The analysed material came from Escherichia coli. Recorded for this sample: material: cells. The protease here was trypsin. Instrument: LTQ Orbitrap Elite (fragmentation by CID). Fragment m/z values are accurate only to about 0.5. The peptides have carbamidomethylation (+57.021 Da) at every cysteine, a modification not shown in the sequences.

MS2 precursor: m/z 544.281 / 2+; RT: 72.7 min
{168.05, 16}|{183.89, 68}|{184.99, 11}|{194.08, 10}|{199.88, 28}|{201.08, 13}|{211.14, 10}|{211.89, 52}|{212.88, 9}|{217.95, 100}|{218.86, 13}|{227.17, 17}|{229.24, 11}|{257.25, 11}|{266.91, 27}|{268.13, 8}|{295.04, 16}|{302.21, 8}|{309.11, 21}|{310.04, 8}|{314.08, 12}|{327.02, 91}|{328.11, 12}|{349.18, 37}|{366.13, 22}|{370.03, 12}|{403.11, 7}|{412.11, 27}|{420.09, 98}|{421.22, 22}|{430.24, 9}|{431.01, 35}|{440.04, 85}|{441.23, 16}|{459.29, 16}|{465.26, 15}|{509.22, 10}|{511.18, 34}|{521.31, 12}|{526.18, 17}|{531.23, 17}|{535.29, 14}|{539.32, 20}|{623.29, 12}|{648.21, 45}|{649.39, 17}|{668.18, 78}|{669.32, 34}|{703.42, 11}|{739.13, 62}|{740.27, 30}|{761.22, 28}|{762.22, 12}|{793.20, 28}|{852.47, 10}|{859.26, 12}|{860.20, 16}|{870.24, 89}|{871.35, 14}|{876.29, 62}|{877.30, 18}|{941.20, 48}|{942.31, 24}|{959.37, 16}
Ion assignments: 217.95 = y2 +AK; 349.18 = y3 +M; 420.09 = y4 +A; 648.21 = y6 +VE; 761.22 = y7 +L; 876.29 = y8 +D; 959.37 = y9 +T(-18.01); 211.89 = b2 +QT(-18.01); 327.02 = b3 +D; 440.04 = b4 +L; 668.18 = b6 +VE; 739.13 = b7 +A; 870.24 = b8 +M; 941.20 = b9 +A; 403.11 = y4-NH3; 859.26 = y8-NH3; 183.89 = a2; 412.11 = a4; 535.29 = parent-H2O++; 421.22 = y4 isotope; 441.23 = b4 isotope; 649.39 = y6 isotope; 669.32 = b6 isotope; 740.27 = b7 isotope; 762.22 = y7 isotope; 871.35 = b8 isotope; 877.30 = y8 isotope
What it could be:
* QT(-18.01)DLVEAMAK - 85%
Chemical formula: C46H78N12O16S | Explained intensity: 67% | Cleavages seen: 8 of 9 | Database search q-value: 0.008 | From protein: 2-dehydro-3-deoxyphosphooctonate aldolase (kdsA, Q8XDE7) | Position in protein: 121-130 | Precursor neutral mass: 1086.547 Da